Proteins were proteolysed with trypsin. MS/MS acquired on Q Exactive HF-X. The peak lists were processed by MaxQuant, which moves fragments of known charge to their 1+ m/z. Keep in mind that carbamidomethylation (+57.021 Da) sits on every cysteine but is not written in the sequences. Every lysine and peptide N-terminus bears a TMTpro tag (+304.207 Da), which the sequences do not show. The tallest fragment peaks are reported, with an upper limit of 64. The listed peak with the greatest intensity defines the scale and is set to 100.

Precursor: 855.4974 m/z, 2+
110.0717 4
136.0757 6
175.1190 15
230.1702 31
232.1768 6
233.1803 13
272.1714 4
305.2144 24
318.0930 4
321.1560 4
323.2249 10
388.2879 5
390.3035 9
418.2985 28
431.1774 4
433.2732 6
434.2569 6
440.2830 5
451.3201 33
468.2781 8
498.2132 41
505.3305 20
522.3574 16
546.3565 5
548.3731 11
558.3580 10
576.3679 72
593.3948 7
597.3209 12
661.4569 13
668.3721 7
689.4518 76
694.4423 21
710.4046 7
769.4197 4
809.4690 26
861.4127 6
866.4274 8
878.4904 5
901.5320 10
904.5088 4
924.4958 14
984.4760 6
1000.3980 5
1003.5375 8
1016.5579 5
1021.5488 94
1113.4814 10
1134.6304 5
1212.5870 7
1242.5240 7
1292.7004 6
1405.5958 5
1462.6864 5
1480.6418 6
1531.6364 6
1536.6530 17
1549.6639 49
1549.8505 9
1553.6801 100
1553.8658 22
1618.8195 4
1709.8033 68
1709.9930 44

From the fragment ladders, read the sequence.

Precursor m/z 855.4974, charge 2+, neutral mass 1708.980 Da.

Start at 19.018 (water plus a proton) and follow the y series from the C-terminus:
y1 451.3201: +432.3023 = K(+304.21)
y2 522.3574: +71.0373 = A
y3 593.3948: +71.0374 = A
y4 694.4423: +101.0475 = T
y5 809.4690: +115.0267 = D
y6 924.4958: +115.0268 = a gap consistent with D
y7 1021.5488: +97.0530 = P
y8 1134.6304: +113.0816 = L/I
y10 1292.7004: +158.0700 = possibly A + S, or G + T
Mass difference, last y ion to MH+: 417.29 = L/I with the terminal +304.21

b series from the N-terminal end, starting value H+ (1.007):
b1 418.2985: +417.2912 = L/I with the terminal +304.21
b2 505.3305: +87.0320 = S
b3 576.3679: +71.0374 = A
b4 689.4518: +113.0839 = L/I
b6 901.5320: +212.0802 = possibly D + P
b7 1016.5579: +115.0259 = D

Reading, N- to C-terminus: LSALP[115.0268]DTAAK (unresolved stretches are given as masses). L is written for L/I.

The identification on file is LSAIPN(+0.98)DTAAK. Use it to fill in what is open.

N(+0.98) accounts for the 115.0268 gap (calc. 115.027).
The whole peptide comes to 1708.986 Da, against 1708.980 measured.

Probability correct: 0.99
Annotated peaks: 451.3201 = y1 +K, 522.3574 = y2 +A, 593.3948 = y3 +A, 694.4423 = y4 +T, 809.4690 = y5 +D, 924.4958 = y6 +N(+0.98), 1021.5488 = y7 +P, 1134.6304 = y8 +I, 1292.7004 = y10 +SA, 418.2985 = b1 +L, 505.3305 = b2 +S, 576.3679 = b3 +A, 689.4518 = b4 +I, 901.5320 = b6 +PN(+0.98), 1016.5579 = b7 +D, 1003.5375 = y7-H2O, 558.3580 = b3-H2O, 390.3035 = a1, 548.3731 = a3, 661.4569 = a4, 1709.9930 = parent, 305.2144 = cleaved tag